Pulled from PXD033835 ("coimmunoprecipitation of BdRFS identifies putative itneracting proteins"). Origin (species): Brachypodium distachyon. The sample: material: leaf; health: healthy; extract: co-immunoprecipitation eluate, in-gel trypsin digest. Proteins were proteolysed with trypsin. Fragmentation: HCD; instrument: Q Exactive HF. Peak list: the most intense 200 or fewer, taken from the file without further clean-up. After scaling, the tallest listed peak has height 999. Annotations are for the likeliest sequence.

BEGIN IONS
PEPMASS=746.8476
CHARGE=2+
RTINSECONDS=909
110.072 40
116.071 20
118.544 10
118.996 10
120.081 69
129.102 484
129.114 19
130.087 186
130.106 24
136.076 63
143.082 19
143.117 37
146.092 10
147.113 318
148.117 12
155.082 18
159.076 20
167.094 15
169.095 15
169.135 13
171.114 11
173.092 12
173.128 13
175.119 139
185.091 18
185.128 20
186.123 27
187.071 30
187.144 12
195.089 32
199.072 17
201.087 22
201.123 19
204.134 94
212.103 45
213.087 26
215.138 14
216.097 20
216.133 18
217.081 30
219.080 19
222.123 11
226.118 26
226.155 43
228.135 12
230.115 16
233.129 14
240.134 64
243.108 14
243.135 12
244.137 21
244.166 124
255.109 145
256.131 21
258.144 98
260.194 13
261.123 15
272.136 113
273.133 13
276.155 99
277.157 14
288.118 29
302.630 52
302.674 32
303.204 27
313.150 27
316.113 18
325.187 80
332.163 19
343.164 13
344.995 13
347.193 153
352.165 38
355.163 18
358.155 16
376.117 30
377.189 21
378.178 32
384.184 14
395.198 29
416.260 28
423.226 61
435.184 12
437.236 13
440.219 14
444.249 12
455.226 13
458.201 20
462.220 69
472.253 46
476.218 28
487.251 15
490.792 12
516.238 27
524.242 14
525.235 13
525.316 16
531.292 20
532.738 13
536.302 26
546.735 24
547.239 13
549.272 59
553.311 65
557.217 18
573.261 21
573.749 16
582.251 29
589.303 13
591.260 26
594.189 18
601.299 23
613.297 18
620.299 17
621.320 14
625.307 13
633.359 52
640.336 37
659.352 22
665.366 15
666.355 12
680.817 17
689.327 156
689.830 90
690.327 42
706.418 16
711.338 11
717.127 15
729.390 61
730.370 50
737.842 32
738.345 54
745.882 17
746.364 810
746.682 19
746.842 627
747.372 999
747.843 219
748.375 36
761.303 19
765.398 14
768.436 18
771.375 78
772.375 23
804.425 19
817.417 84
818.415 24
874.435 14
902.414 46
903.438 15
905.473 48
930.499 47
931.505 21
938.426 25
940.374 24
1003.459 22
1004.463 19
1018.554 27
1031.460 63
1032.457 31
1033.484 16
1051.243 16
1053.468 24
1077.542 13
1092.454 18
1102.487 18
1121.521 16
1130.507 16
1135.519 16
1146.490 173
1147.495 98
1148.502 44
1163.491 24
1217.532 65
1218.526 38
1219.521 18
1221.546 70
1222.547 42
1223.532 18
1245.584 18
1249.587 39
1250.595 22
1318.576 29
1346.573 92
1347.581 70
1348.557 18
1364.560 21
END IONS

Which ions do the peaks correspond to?
147.113	y1+
276.155	y2+
347.193	y3+
462.220	y4+
591.260	y5+
940.374	y8+
1053.468	y9+
1221.546	y11+
689.327	y12++
272.136	b2+
440.219	b4+
553.311	b5+
640.336	b6+
771.375	b7+
902.414	b8+
1031.460	b9+
516.238	b9++
1146.490	b10+
573.749	b10++
1217.532	b11+
1346.573	b12+
129.102	y1-H2O+
130.087	y1-NH3+
258.144	y2-H2O+
680.817	y12-NH3++
255.109	b2-NH3+
352.165	b3-NH3+
377.189	b7-H2O++
244.137	a2+
525.316	a5+
1318.576	a12+
737.842	prec-H2O++
746.842	prec++
159.076	int. DA-CO
169.095	int. PA
173.092	int. AE-CO
173.128	int. IS-CO
185.128	int. AI
187.071	int. DA
201.087	int. AE
201.123	int. IS
219.080	int. SM
316.113	int. EDA
332.163	int. ISM
376.117	int. MED
129.114	R immonium
130.106	y1-H2O+ isotope
148.117	y1+ isotope
277.157	y2+ isotope
689.830	y12++ isotope
690.327	y12++ 2nd isotope
738.345	prec-H2O++ isotope
772.375	b7+ isotope
1032.457	b9+ isotope
1147.495	b10+ isotope
1148.502	b10+ 2nd isotope
1218.526	b11+ isotope
1219.521	b11+ 2nd isotope
1222.547	y11+ isotope
1347.581	b12+ isotope

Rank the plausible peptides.
DRPAISMMEDAEK
Certainty: very strong

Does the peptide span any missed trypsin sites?
The peptide contains none.

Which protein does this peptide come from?
Cysteine synthase (LOC100835065, I1IVG1), residues 101 to 113.

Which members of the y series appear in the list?
y1, y2, y3, y4, y5, y8, y9, y11 and y12.

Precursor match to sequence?
The error is +7.3 ppm, given a calculated m/z of 746.8422.